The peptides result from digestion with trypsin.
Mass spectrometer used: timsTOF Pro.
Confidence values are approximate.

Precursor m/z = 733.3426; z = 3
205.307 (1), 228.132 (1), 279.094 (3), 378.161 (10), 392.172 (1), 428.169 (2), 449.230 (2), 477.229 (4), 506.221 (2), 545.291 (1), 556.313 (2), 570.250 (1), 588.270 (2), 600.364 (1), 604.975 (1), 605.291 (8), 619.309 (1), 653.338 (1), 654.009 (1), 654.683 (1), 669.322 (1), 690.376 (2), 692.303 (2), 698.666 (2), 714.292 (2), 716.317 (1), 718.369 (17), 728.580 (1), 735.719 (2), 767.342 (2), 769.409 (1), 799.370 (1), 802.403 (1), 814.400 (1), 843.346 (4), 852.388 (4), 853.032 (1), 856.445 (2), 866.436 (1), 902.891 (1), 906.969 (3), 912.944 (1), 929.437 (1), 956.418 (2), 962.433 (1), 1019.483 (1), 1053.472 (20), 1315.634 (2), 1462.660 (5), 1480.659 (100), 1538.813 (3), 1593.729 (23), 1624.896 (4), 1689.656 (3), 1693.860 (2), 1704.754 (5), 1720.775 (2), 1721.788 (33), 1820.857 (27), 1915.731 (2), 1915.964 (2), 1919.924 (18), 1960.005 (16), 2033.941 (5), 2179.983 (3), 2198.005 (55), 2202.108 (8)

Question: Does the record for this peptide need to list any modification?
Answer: Nope.

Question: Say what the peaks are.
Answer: 714.292 is y6 | 843.346 is y7 | 956.418 is y8 | 1053.472 is y9 | 692.303 is y12^2+ | 1480.659 is y13 | 1593.729 is y14 | 1721.788 is y15 | 1820.857 is y16 | 1919.924 is y17 | 279.094 is b2 | 378.161 is b3 | 477.229 is b4 | 605.291 is b5 | 718.369 is b6 | 1462.660 is y13-H2O | 1704.754 is y15-NH3 | 852.388 is y15-H2O^2+ | 588.270 is b5-NH3 | 2033.941 is b18-H2O | 690.376 is a6 | 2198.005 is parent | 228.132 is int. VQ

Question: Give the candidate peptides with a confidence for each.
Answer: YDVVQIPSNEPIEDDHAEK
Est. probability: 99%

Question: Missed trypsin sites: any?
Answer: None.

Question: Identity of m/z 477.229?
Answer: That's b4 at m/z 477.229, in other words the first 4 residues (YDVV), charge 1+.

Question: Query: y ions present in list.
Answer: y6, y7, y8, y9, y12, y13, y14, y15, y16 and y17.

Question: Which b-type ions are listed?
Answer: b2, b3, b4, b5 and b6.